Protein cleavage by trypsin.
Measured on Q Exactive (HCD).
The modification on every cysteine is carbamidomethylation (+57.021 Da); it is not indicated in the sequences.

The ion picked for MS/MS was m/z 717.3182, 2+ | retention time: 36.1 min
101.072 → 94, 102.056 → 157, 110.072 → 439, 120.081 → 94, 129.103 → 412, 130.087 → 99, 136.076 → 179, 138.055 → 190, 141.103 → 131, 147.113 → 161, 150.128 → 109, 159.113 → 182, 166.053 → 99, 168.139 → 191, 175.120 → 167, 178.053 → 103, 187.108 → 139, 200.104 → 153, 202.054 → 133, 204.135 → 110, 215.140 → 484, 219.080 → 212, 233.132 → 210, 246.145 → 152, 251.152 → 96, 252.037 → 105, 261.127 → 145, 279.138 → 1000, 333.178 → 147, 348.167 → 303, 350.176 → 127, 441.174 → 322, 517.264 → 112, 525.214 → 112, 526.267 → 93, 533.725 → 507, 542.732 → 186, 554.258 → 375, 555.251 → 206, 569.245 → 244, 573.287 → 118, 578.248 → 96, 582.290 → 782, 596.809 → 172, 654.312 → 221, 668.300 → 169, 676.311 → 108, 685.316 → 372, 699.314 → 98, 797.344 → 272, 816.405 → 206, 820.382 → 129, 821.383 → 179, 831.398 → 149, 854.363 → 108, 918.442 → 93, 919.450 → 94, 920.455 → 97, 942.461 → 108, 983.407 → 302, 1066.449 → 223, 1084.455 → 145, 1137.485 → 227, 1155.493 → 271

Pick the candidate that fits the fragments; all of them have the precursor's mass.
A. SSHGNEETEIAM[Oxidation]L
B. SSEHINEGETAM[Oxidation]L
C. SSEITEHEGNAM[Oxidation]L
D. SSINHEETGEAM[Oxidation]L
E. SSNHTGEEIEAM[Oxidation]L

Answer: B
Tally of matched b and y ions: 6 for A, 12 for B, 6 for C, 8 for D and 6 for E.

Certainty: 99%
Peak annotations: 102.056 [imm. E]; 110.072 [imm. H]; 215.140 [y2-CH4SO]; 261.127 [y2-H2O]; 279.138 [y2]; 350.176 [y3]; 441.174 [b4]; 533.725 [b10-H2O²⁺]; 542.732 [b10²⁺]; 554.258 [b5]; 569.245 [b11-H2O²⁺]; 573.287 [y6-CH4SO]; 578.248 [b11²⁺]; 668.300 [b6]; 685.316 [precursor-CH4SO²⁺]; 797.344 [b7]; 854.363 [b8]; 983.407 [b9]; 1066.449 [b10-H2O]; 1084.455 [b10]; 1137.485 [b11-H2O]; 1155.493 [b11]